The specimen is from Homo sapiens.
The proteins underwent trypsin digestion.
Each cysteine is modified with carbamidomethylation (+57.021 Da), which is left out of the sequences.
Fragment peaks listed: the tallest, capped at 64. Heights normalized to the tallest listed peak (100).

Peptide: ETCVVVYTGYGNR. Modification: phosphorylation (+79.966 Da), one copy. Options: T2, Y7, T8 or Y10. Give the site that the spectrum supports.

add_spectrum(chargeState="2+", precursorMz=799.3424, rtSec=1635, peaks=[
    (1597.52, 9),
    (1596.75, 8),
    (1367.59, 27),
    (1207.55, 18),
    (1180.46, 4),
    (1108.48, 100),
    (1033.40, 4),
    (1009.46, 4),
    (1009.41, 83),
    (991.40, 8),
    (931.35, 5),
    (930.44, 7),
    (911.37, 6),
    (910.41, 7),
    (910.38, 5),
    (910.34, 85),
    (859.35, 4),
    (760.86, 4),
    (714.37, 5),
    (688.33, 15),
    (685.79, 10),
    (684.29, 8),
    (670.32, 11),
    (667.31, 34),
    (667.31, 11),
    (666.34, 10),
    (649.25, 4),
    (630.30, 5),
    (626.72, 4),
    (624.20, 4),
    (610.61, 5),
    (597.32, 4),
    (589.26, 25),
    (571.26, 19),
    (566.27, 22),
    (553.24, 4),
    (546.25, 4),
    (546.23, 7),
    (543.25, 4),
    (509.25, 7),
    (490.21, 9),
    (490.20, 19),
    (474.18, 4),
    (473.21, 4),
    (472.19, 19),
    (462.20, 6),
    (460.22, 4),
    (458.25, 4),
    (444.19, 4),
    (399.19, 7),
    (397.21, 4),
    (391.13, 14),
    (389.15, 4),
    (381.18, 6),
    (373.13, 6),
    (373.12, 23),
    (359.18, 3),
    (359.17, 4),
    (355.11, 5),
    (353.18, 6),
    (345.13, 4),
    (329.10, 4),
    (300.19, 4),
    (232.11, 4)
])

y6 at 667.31 and b7 at 931.35 can be matched with the modification on Y7, but not with it on T8. Evidence: y4 at 509.25, y5 at 566.27 and y6 at 667.31. Fits Y7. Does not fit Y10. Take y7 at 910.34, y8 at 1009.41 and y9 at 1108.48: this evidence fits Y7 and not T2. The modified residue is Y7: ETCVVVY(ph)TGYGNR.

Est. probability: 0.99
Explained peaks: internal CVV (359.17), b3-H2O (373.12), b3 (391.13), internal CVVV (458.25), internal TCVV (460.22), a4 (462.20), b4-H2O (472.19), b4 (490.20), y4 (509.25), y9-NH3²⁺ (546.23), y5 (566.27), b5-H2O (571.26), b5 (589.26), y6 (667.31), b6-H2O (670.32), y11²⁺ (684.29), b6 (688.33), y7 (910.34), b7 (931.35), y8-H2O (991.40), y8 (1009.41), y9 (1108.48), y10 (1207.55), y11 (1367.59)